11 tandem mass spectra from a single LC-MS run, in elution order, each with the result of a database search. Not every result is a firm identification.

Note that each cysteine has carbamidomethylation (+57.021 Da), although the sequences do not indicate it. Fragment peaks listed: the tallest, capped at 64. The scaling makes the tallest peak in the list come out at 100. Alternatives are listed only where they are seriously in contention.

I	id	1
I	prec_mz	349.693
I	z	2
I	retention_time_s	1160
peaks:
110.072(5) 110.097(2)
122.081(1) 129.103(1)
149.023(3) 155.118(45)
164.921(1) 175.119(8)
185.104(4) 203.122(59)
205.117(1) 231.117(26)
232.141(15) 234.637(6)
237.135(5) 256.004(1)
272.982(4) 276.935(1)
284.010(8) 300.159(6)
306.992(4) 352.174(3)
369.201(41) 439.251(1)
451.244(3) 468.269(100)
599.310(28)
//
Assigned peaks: immonium H at 110.07; y1 at 175.12; a2 at 203.12; b2 at 231.12; y2 at 232.14; y4++ at 234.64; int(VH) at 237.14; y5++ at 300.16; y3-NH3 at 352.17; y3 at 369.20; y4-NH3 at 451.24; y4 at 468.27; y5 at 599.31
Sequence: VMVHGR (high, 99%)
Explained intensity: 80%; Backbone bonds with an ion: 5 of 5; Source protein: Epithelial sodium channel subunit delta (SCNN1D, P51172); Neutral mass: 697.371 Da

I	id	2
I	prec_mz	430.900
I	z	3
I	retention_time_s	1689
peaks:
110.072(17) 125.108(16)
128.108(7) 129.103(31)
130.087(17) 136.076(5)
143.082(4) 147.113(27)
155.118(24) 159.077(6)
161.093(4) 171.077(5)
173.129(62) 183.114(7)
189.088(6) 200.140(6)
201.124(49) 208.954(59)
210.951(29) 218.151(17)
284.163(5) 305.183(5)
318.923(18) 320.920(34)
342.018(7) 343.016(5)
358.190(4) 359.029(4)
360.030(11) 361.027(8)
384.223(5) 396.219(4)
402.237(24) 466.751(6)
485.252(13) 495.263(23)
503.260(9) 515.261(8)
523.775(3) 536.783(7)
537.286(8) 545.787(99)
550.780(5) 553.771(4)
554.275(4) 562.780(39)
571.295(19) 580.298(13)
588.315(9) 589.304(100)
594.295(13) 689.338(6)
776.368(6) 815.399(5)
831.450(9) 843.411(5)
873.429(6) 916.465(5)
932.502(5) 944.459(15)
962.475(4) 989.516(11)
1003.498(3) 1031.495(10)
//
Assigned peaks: y1-H2O at 129.10; y1-NH3 at 130.09; y1 at 147.11; int(TG) at 159.08; int(ST-CO) at 161.09; int(ST-H2O) at 171.08; a2 at 173.13; b2-H2O at 183.11; int(ST) at 189.09; y2-H2O at 200.14; b2 at 201.12; y2 at 218.15; b3-H2O at 284.16; y3 at 305.18; y4-H2O at 384.22; y4 at 402.24; y8++ at 466.75; y9++ at 495.26; y10-H2O++ at 536.78; y10-H2O++ iso1 at 537.29; y10++ at 545.79; y5-NH3 at 571.30; y11-H2O++ at 580.30; y5 at 588.32; y11++ at 589.30; y7 at 831.45; y8 at 932.50; y9 at 989.52
Sequence: LSTGTSRWPSAK (high, 99%)
Explained intensity: 58%; Backbone bonds with an ion: 10 of 11; Source protein: Epithelial sodium channel subunit delta (SCNN1D, P51172); Neutral mass: 1289.678 Da

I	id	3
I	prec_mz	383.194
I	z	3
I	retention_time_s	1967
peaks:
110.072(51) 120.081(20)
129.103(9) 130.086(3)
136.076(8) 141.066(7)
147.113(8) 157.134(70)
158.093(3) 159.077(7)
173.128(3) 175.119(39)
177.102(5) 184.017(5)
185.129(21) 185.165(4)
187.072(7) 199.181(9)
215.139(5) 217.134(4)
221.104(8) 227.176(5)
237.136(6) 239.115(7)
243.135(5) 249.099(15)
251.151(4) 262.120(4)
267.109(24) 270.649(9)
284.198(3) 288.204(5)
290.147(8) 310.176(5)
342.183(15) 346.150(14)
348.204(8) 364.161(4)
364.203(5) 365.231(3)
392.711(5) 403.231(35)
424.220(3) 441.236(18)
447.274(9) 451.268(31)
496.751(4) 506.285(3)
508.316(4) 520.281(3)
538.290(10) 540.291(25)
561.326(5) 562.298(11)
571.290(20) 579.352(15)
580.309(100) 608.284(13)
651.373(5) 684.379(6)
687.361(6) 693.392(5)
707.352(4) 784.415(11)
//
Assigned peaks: immonium H at 110.07; immonium F at 120.08; y1-NH3 at 158.09; y1 at 175.12; a2 at 239.12; b2-H2O at 249.10; b2 at 267.11; y4++ at 270.65; y2 at 290.15; int(PPF) at 342.18; b3-H2O at 346.15; b3 at 364.16; y6++ at 392.71; y3 at 403.23; y7++ at 441.24; y8-H2O++ at 496.75; y4 at 540.29; b5 at 608.28; y5 at 687.36; int(PPFHLD) at 707.35; y6 at 784.42
Sequence: HEPPFHLDR (high, 99%)
Explained intensity: 41%; Backbone bonds with an ion: 7 of 8; Source protein: Epithelial sodium channel subunit delta (SCNN1D, P51172); Neutral mass: 1146.560 Da

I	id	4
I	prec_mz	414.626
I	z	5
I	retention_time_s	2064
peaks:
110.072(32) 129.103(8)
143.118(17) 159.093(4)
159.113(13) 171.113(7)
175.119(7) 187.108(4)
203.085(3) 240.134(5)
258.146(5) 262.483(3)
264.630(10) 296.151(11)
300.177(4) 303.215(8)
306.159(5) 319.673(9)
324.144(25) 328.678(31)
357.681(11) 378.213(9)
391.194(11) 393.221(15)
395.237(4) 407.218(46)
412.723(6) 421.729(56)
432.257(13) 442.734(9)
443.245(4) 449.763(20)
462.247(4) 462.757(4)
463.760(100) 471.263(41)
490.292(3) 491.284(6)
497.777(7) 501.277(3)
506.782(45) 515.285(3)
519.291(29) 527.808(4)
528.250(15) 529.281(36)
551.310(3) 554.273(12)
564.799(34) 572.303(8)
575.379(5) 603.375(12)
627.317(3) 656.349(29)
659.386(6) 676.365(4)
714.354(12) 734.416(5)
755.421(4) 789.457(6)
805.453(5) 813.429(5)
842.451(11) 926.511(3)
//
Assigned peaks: immonium H at 110.07; y1-H2O at 129.10; int(AV-CO) at 143.12; immonium W at 159.09; int(VS-CO) at 159.11; int(AV) at 171.11; int(VS) at 187.11; int(MA) at 203.09; int(AVS-H2O) at 240.13; int(AVS) at 258.15; a2 at 296.15; y2 at 303.22; y5-H2O++ at 319.67; b2 at 324.14; y5++ at 328.68; b5++ at 357.68; y6++ at 378.21; b6++ at 407.22; y7-H2O++ at 412.72; y7++ at 421.73; y3 at 432.26; b7++ at 463.76; y8++ at 471.26; int(HRPV) at 490.29; y9-H2O++ at 497.78; y4-H2O at 501.28; y9++ at 506.78; y4 at 519.29; b8++ at 529.28; b9++ at 564.80; y10++ at 572.30; y5 at 656.35; b5 at 714.35; y6 at 755.42; b6 at 813.43; y7 at 842.45; b7 at 926.51
Sequence: HWHRPVLMAVSVHSERK (high, 99%)
Explained intensity: 79%; Backbone bonds with an ion: 12 of 16; Source protein: Epithelial sodium channel subunit delta (SCNN1D, P51172); Neutral mass: 2068.094 Da

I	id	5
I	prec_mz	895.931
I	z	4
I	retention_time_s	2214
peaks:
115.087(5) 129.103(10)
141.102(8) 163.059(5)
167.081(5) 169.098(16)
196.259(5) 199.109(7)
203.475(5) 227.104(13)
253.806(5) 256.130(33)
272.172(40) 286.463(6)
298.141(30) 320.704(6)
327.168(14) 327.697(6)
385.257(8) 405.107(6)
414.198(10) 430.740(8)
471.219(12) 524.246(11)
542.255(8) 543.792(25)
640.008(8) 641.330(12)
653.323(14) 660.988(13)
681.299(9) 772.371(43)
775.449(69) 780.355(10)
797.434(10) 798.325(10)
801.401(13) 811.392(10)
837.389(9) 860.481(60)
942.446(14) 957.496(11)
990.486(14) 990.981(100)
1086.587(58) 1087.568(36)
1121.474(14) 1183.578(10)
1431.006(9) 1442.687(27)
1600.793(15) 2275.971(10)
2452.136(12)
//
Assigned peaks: int(PA-CO) at 141.10; int(PA) at 169.10; int(PE-CO) at 199.11; int(PE) at 227.10; b3 at 256.13; y2 at 272.17; int(PEA) at 298.14; b4 at 327.17; y3 at 385.26; b5 at 414.20; y8++ at 430.74; b6 at 471.22; b7-H2O at 524.25; b7 at 542.26; y10++ at 543.79; y20+++ at 660.99; y15-H2O++ at 772.37; b10-H2O at 811.39; y8 at 860.48; y19++ at 942.45; b11 at 957.50; y20++ at 990.98; y10 at 1086.59; b13 at 1183.58; b17 at 1600.79
Sequence: ASPASGASSIKPEASQMPPPAGGTSDDPEPSGPHLPR (fairly high, 90%)
Explained intensity: 62%; Backbone bonds with an ion: 13 of 36; Source protein: Epithelial sodium channel subunit delta (SCNN1D, P51172); Neutral mass: 3579.695 Da

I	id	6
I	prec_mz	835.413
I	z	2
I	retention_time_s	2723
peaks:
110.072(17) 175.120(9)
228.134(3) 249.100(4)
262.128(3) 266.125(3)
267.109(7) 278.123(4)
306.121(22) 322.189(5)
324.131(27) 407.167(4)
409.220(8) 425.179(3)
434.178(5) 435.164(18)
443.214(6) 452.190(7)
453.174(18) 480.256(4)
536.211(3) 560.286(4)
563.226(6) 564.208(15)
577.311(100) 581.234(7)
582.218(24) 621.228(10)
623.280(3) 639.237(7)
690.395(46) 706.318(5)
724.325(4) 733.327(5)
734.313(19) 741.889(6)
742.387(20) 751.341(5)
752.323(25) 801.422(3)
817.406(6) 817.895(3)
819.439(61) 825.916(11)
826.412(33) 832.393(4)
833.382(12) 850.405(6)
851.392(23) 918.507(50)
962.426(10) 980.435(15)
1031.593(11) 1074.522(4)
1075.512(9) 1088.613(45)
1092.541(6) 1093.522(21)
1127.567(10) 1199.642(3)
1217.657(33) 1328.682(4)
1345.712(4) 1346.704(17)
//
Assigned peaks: immonium H at 110.07; y1 at 175.12; int(HQ(+0.98)) at 267.11; b3-H2O at 306.12; y2 at 322.19; b3 at 324.13; y3 at 409.22; a4 at 425.18; b4-H2O at 435.16; b4 at 453.17; y4 at 480.26; y5-NH3 at 560.29; b5-H2O at 564.21; y5 at 577.31; b5 at 582.22; b6-H2O at 621.23; b6 at 639.24; y6 at 690.40; a7 at 724.33; b7-H2O at 734.31; y13++ at 742.39; b7 at 752.32; y7-H2O at 801.42; y7 at 819.44; prec-H2O++ at 826.41; b8-H2O at 833.38; b8 at 851.39; y8 at 918.51; b9-H2O at 962.43; b9 at 980.44; y9 at 1031.59; b10-H2O at 1075.51; y10 at 1088.61; b10 at 1093.52; y11-H2O at 1199.64; y11 at 1217.66; y12-H2O at 1328.68; y12 at 1346.70
Sequence: EGHQ(+0.98)EGLVELPASFR (high, 99%)
Explained intensity: 85%; Backbone bonds with an ion: 13 of 14; Source protein: Epithelial sodium channel subunit delta (SCNN1D, P51172); Neutral mass: 1668.811 Da

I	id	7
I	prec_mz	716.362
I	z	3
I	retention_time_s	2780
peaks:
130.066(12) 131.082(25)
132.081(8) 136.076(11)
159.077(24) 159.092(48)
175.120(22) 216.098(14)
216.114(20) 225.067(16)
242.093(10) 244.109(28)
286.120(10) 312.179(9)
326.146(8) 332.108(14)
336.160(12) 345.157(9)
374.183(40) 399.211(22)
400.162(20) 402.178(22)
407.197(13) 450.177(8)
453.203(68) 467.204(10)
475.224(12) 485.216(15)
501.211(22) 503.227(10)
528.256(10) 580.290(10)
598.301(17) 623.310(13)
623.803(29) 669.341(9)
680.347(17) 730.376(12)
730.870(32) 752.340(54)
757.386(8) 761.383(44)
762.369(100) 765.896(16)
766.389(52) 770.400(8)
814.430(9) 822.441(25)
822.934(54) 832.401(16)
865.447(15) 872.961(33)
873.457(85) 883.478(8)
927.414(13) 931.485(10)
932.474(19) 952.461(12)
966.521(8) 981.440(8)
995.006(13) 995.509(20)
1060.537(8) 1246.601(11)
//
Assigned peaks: a2 at 131.08; b2 at 159.08; immonium W at 159.09; y1 at 175.12; b3 at 216.10; int(GW-CO) at 216.11; int(GW) at 244.11; y2 at 312.18; int(GWT) at 345.16; a4 at 374.18; y3 at 399.21; b4 at 402.18; b5-H2O at 485.22; b5 at 503.23; y4 at 528.26; b6-H2O at 598.30; y11++ at 623.80; b7-H2O at 669.34; y12++ at 680.35; y13++ at 730.87; y14-H2O++ at 757.39; y6 at 762.37; y14++ at 766.39; y15++ at 822.93; y16++ at 873.46; b9-H2O at 883.48; y8 at 932.47; y18++ at 995.01; y18++ iso1 at 995.51; y9 at 1060.54; y11 at 1246.60
Sequence: SAGWTLATLGEQGLPHQ(+0.98)SHR (high, 98%)
Explained intensity: 59%; Backbone bonds with an ion: 15 of 19; Source protein: Epithelial sodium channel subunit delta (SCNN1D, P51172); Neutral mass: 2146.064 Da

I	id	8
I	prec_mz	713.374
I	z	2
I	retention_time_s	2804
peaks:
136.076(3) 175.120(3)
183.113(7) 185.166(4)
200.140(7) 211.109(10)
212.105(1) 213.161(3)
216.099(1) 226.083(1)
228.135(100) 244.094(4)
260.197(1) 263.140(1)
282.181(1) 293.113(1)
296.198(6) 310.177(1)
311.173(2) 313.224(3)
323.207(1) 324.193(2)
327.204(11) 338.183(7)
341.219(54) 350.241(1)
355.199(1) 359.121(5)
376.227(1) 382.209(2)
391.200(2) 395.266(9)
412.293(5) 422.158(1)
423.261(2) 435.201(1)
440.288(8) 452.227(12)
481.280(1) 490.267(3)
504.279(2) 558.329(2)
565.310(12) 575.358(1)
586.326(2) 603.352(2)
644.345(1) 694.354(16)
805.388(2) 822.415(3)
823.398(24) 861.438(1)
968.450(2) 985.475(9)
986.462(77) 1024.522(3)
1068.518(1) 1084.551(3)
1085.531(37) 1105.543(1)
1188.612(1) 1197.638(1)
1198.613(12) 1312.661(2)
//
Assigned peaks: immonium Y at 136.08; y1 at 175.12; int(IV-CO) at 185.17; a2 at 200.14; b2-NH3 at 211.11; int(IV) at 213.16; b2 at 228.14; int(VY) at 263.14; int(YQ(+0.98)) at 293.11; a3 at 313.22; b3-H2O at 323.21; b3-NH3 at 324.19; int(NIV) at 327.20; y2 at 338.18; b3 at 341.22; int(IVY) at 376.23; int(LNY) at 391.20; a4 at 412.29; int(YQ(+0.98)E) at 422.16; b4-NH3 at 423.26; y3-NH3 at 435.20; b4 at 440.29; y3 at 452.23; int(NIVY) at 490.27; y4 at 565.31; a5 at 575.36; b5-NH3 at 586.33; b5 at 603.35; y5 at 694.35; y6-H2O at 805.39; y6 at 823.40; b7 at 861.44; y7-H2O at 968.45; y7 at 986.46; y8 at 1085.53; y9 at 1198.61; y10 at 1312.66
Sequence: INIVYQ(+0.98)ELNYR (high, 99%)
Explained intensity: 86%; Backbone bonds with an ion: 10 of 10; Source protein: Epithelial sodium channel subunit delta (SCNN1D, P51172); Neutral mass: 1424.733 Da

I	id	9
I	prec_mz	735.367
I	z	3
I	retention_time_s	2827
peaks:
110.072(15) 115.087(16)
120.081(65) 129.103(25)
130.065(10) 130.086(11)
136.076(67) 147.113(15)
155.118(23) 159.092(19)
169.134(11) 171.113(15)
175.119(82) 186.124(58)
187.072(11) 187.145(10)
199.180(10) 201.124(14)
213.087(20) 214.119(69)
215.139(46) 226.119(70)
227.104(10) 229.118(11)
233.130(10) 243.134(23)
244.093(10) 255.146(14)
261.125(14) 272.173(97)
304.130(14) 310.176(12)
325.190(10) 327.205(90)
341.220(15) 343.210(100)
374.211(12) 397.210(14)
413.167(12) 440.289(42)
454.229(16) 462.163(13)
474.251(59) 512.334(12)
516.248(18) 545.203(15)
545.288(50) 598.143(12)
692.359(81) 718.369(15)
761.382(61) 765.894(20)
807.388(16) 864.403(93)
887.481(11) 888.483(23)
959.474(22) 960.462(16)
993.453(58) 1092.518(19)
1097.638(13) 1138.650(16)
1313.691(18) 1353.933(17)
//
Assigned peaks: immonium F at 120.08; y1 at 175.12; a2 at 186.12; int(EG) at 187.07; b2 at 214.12; int(PQ) at 226.12; y4-NH3++ at 229.12; y2-NH3 at 255.15; y2 at 272.17; b3-NH3 at 310.18; int(PQV) at 325.19; b3 at 327.21; y3 at 343.21; b4 at 440.29; int(PQVE) at 454.23; y4 at 474.25; y5 at 545.29; y6 at 692.36; y7 at 807.39; y8 at 864.40; y9 at 993.45; y10 at 1092.52
Sequence: NVLLANSSSPQVEGDFAMAPR selected as M+1 (fairly high, 90%)
Explained intensity: 60%; Backbone bonds with an ion: 13 of 20; Source protein: Protein angel homolog 1 (ANGEL1, Q9UNK9); Neutral mass: 2203.079 Da (M+1 peak)

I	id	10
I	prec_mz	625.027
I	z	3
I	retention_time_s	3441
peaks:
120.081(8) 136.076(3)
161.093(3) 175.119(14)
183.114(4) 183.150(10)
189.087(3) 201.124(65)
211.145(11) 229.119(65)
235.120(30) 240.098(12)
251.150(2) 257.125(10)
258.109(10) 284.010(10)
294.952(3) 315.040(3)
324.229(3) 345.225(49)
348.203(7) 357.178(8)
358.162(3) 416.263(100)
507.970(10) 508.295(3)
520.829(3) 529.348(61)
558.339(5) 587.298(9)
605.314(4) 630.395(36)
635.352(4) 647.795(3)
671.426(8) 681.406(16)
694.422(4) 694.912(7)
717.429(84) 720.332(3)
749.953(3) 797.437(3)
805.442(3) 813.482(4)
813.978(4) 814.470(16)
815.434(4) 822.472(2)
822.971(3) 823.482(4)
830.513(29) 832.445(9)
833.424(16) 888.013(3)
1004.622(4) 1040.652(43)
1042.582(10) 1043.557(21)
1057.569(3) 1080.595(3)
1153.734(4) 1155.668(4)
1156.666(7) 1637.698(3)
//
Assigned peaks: int(ST-CO) at 161.09; y1 at 175.12; int(LP-CO) at 183.15; int(ST) at 189.09; a2 at 201.12; int(LP) at 211.15; b2 at 229.12; int(PH) at 235.12; int(EQ-H2O) at 240.10; int(HL) at 251.15; int(EQ) at 258.11; int(LPL) at 324.23; y3 at 345.23; int(PHL) at 348.20; b3 at 357.18; y4 at 416.26; y10++ at 520.83; y5 at 529.35; int(PHLPL) at 558.34; y6 at 630.40; int(PHLPLL) at 671.43; y13++ at 694.42; y7 at 717.43; b6 at 720.33; y8-NH3 at 813.48; y15-H2O++ at 813.98; y15-NH3++ at 814.47; y15++ at 822.97; y8 at 830.51; b7 at 833.42; y10 at 1040.65; b9 at 1043.56; y11 at 1153.73
Sequence: VEQQ(+0.98)PHLPLLSTLAGIR (low, 50%) / VEQ(+0.98)QPHLPLLSTLAGIR (low, 45%)
Source protein: Epithelial sodium channel subunit delta (SCNN1D, P51172); Neutral mass: 1872.059 Da

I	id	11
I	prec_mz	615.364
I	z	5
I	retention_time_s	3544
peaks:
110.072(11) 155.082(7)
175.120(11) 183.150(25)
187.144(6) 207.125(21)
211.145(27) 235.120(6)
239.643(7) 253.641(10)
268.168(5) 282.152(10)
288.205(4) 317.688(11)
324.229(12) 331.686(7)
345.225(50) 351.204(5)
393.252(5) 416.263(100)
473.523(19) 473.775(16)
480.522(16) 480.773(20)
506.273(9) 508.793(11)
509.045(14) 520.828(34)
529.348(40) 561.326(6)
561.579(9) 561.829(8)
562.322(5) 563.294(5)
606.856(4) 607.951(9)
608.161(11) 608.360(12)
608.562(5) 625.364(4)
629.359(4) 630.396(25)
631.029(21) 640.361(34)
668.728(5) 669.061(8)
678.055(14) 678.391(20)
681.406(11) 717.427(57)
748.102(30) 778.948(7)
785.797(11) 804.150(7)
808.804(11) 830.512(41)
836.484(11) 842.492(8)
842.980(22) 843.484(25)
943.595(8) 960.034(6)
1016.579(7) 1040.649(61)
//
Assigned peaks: immonium H at 110.07; b2 at 155.08; y1 at 175.12; int(LP-CO) at 183.15; int(PH-CO) at 207.13; int(LP) at 211.15; int(PH) at 235.12; b5++ at 253.64; b3 at 268.17; b6++ at 282.15; y2 at 288.21; int(LPL) at 324.23; b7++ at 331.69; y3 at 345.23; b4-H2O at 351.20; y4 at 416.26; b5 at 506.27; y10++ at 520.83; y5 at 529.35; b16+++ at 562.32; b6 at 563.29; y6 at 630.40; b18+++ at 640.36; b19+++ at 678.06; b19+++ iso1 at 678.39; y7 at 717.43; b21+++ at 748.10; b15++ at 778.95; b22+++ at 785.80; y22+++ at 804.15; y8 at 830.51; b16++ at 842.98; b16++ iso1 at 843.48; y9 at 943.60; b18++ at 960.03; b19++ at 1016.58; y10 at 1040.65
Sequence: PGITHGVGLVLRVEQQPHLPLLSTLAGIR selected as M+1 (fairly high, 90%)
Explained intensity: 74%; Backbone bonds with an ion: 18 of 28; Source protein: Epithelial sodium channel subunit delta (SCNN1D, P51172); Neutral mass: 3071.784 Da (M+1 peak)

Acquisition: Source organism: Homo sapiens. For digestion, trypsin was used. Ion dissociation was performed by HCD.